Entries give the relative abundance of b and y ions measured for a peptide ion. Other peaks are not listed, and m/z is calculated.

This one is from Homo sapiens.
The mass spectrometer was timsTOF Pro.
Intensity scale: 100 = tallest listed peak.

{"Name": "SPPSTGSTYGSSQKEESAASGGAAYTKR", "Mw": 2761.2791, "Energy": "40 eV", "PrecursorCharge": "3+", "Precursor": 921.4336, "masses": [470.225,491.259,527.246,763.384,823.442,855.876,878.389,891.395,926.913,935.411,942.956,981.511,1024.488,1052.548,1075.011,1118.527,1139.580,1147.038,1241.078,1289.604], "heights": [40,45,49,39,60,64,25,70,100,11,82,26,42,22,52,40,28,78,10,92], "label": ["b5","y10²⁺","b6","y15²⁺","y8","b17²⁺","b9","b18²⁺","b19²⁺","b10","y19²⁺","y10","y20²⁺","y11","y21²⁺","y22²⁺","y12","y23²⁺","y25²⁺","y26²⁺"]}

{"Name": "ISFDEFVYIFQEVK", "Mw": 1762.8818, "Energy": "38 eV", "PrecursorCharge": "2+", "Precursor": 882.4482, "masses": [348.192,375.224,463.219,503.282,592.261,650.351,739.330,763.435,838.398,926.498,1001.461,1025.567,1114.546,1172.635,1261.614,1301.678,1389.672,1416.705,1518.715,1563.773,1617.784,1650.805], "heights": [9,9,65,33,32,93,43,42,24,100,19,49,10,72,4,32,7,35,12,7,4,17], "label": ["b3","y3","b4","y4","b5","y5","b6","y6","b7","y7","b8","y8","b9","y9","b10","y10","b11","y11","b12","y12","b13","y13"]}

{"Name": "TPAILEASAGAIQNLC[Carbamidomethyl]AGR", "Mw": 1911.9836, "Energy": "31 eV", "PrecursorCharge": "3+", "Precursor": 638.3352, "masses": [270.145,303.178,383.229,409.701,463.208,496.313,530.272,576.292,609.306,625.356,690.335,696.393,783.425,818.394,854.462,906.475,911.483,931.478,982.520,1002.515,1059.536,1095.604], "heights": [66,67,100,81,96,20,52,79,19,32,97,45,24,25,52,51,20,51,84,56,20,23], "label": ["b3","y3","b4","y7²⁺","y4","b5","y10²⁺","y5","y12²⁺","b6","y6","b7","b8","y7","b9","y18²⁺","b10","y8","b11","y9","y10","b12"]}

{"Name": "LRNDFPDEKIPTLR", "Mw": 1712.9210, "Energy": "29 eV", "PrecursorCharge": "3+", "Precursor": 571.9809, "masses": [384.235,389.251,486.280,486.303,499.262,558.278,599.388,608.340,614.820,646.331,858.410,971.552,987.453], "heights": [35,44,34,22,33,49,53,53,100,37,44,41,9], "label": ["b3","y3","y8²⁺","y4","b4","b9²⁺","y5","y10²⁺","b10²⁺","b5","b7","y8","b8"]}

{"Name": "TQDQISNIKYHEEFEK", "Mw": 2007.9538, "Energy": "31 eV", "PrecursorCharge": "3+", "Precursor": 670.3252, "masses": [230.114,345.140,423.224,473.199,552.266,555.267,586.283,611.809,664.833,668.830,681.309,712.346,768.888,793.876,818.368,832.918,890.431,931.931,954.460,981.431,1109.526,1222.610,1336.653,1423.685], "heights": [87,31,70,70,84,90,24,32,38,92,56,67,74,43,49,48,100,55,94,10,50,23,19,48], "label": ["b2","b3","y3","b4","y4","y8²⁺","b5","y9²⁺","b11²⁺","y10²⁺","y5","y11²⁺","y12²⁺","b13²⁺","y6","y13²⁺","y14²⁺","b15²⁺","y15²⁺","y7","y8","y9","y10","y11"]}

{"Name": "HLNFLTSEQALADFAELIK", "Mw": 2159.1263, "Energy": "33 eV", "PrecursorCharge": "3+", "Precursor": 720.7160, "masses": [251.150,260.197,313.176,363.700,471.738,502.324,512.262,535.767,545.811,571.285,573.361,625.346,627.828,663.346,720.429,726.393,813.425,835.456,906.493,942.468,1019.577,1070.526,1090.614,1141.564,1218.673,1254.648,1347.715,1440.712], "heights": [45,33,32,38,29,28,27,38,53,68,19,63,42,52,40,38,33,37,100,27,28,33,49,35,46,23,30,21], "label": ["b2","y2","b5²⁺","b6²⁺","b8²⁺","y4","b4","b9²⁺","y10²⁺","b10²⁺","y5","b5","b11²⁺","b12²⁺","y6","b6","b7","y7","y8","b8","y9","b9","y10","b10","y11","b11","y12","b13"]}

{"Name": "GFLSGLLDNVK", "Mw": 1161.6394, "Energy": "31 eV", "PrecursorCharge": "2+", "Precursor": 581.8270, "masses": [205.097,318.181,360.224,405.213,462.235,475.251,588.335,701.419,758.441,845.473,958.557], "heights": [34,35,64,10,46,40,64,22,74,100,63], "label": ["b2","b3","y3","b4","b5","y4","y5","y6","y7","y8","y9"]}